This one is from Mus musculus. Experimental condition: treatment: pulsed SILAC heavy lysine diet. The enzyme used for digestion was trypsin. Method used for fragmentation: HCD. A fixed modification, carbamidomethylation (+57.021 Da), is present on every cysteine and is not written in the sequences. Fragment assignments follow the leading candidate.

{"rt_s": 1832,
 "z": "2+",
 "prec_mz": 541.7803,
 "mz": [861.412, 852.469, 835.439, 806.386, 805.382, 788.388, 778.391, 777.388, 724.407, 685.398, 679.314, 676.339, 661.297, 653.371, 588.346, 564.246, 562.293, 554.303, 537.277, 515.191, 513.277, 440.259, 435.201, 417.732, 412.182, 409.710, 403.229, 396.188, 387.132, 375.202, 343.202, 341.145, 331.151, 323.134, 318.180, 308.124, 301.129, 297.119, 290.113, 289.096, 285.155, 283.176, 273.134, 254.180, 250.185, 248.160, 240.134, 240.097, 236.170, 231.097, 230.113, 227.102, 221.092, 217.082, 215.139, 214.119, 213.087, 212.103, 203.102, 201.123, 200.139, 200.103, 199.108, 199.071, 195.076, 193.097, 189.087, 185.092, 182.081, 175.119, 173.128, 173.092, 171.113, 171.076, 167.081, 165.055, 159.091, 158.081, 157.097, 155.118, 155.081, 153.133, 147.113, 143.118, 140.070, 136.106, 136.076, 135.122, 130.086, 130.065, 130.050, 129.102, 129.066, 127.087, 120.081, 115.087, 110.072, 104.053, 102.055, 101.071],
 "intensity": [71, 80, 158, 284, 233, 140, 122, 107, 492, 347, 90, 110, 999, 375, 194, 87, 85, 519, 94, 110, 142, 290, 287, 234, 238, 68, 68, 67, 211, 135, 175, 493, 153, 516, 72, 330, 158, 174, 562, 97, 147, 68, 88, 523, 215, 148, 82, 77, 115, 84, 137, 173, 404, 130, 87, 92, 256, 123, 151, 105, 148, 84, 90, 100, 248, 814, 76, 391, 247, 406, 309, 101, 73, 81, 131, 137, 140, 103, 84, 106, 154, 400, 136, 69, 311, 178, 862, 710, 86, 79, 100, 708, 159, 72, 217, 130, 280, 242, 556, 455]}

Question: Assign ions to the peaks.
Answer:
| m/z | ion |
|---|---|
| 153.133 | y1 |
| 254.180 | y2 |
| 440.259 | y3 |
| 554.303 | y4 |
| 653.371 | y5 |
| 724.407 | y6 |
| 852.469 | y7 |
| 231.097 | b2 |
| 135.122 | y1-H2O |
| 136.106 | y1-NH3 |
| 236.170 | y2-H2O |
| 537.277 | y4-NH3 |
| 318.180 | y5-H2O++ |
| 835.439 | y7-NH3 |
| 417.732 | y7-H2O++ |
| 213.087 | b2-H2O |
| 341.145 | b3-H2O |
| 412.182 | b4-H2O |
| 102.055 | a1 |
| 203.102 | a2 |
| 285.155 | int AVN |
| 101.071 | imm Q |
| 159.091 | imm W |

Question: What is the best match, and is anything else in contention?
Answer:
1) ETQAVNWTK[+6.0201], probability 99%

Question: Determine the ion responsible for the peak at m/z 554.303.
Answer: m/z 554.303, ion y4, the last 4 residues (NWTK), charge 1+.

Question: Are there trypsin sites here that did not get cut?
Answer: None were missed.

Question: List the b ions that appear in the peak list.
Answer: b2.

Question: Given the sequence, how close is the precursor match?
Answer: Taking 541.7823 as the calculated m/z, the error equals -3.6 ppm.